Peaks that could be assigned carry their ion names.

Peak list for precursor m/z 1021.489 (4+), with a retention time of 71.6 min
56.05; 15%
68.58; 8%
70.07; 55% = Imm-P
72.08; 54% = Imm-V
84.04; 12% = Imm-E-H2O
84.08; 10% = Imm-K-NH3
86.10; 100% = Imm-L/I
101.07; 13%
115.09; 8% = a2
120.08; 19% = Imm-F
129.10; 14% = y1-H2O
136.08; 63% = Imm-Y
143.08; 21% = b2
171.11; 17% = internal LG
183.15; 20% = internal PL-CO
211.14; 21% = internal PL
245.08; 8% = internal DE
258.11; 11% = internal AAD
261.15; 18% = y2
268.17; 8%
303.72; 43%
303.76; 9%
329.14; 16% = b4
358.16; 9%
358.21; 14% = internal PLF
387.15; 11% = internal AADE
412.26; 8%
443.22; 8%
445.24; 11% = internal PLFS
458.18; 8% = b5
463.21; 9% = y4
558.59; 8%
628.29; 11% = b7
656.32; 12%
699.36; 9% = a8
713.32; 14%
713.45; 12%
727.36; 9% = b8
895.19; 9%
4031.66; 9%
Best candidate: AAADELGVPLFSYIGGMNSYVLPTPM[Oxidation]M[Oxidation]NVINGGAHSDNK (0.20); else AAADELGVPLFSYIGGM[Oxidation]NSYVLPTPM[Oxidation]MNVINGGAHSDNK (0.20); else AAADELGVPLFSYIGGM[Oxidation]NSYVLPTPMM[Oxidation]NVINGGAHSDNK (0.15); else none of these (0.45)
Positional isomers that this scan does not fully resolve.
Observed mass: 4081.927 Da

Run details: The sample is from Fructobacillus tropaeoli. The digestion used trypsin. The fragmentation method was HCD, and the measurements were made on Q Exactive HF.